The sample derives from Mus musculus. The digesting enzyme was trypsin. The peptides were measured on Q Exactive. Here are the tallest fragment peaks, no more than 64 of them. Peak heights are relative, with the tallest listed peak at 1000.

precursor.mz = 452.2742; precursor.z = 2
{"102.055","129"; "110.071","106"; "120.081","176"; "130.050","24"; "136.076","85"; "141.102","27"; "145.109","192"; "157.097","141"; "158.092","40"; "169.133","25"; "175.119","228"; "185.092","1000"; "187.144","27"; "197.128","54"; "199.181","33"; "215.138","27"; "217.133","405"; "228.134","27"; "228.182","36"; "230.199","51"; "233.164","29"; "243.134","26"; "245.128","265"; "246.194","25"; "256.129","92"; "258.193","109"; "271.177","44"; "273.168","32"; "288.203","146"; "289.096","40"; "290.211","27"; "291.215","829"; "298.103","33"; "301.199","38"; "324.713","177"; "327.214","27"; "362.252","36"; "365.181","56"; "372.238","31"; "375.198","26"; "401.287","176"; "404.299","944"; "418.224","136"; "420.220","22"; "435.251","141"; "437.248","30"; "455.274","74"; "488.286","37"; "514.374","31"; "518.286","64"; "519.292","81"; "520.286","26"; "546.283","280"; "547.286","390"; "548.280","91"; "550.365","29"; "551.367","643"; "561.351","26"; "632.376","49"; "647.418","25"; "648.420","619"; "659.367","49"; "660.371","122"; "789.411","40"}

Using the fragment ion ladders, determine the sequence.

Converting the precursor at m/z 452.2742 (2+) to neutral mass gives 902.534 Da.

y series (read from the C-terminus; start 19.018, water plus a proton):
y1 291.215: +272.197 = K(+144.10)
y2 404.299: +113.084 = L/I
y3 551.367: +147.068 = F
y4 648.420: +97.053 = P
Last y ion to whole peptide (MH+): 255.12 = residues not identified by this step

The b series goes from the N-terminus, and its starting value is a proton (1.007):
b2 185.092: +184.085 = possibly P + S
b3 256.129: +71.037 = A

These singly charged ions give only part of the sequence: <gap 184.085>APFLK[iTRAQ4plex]. L = Leu or Ile.

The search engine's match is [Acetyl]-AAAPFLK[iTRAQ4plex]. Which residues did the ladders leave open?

184.085: [Acetyl]-AA, 184.085 by calculation
Calculated mass 902.535 Da; observed 902.534 Da.

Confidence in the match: 0.99
Peak identities:
120.081	imm F
145.109	tag ion
157.097	a2
185.092	b2
217.133	int PF-CO
228.134	a3
245.128	int PF
256.129	b3
291.215	y1
324.713	y4++
404.299	y2
551.367	y3
648.420	y4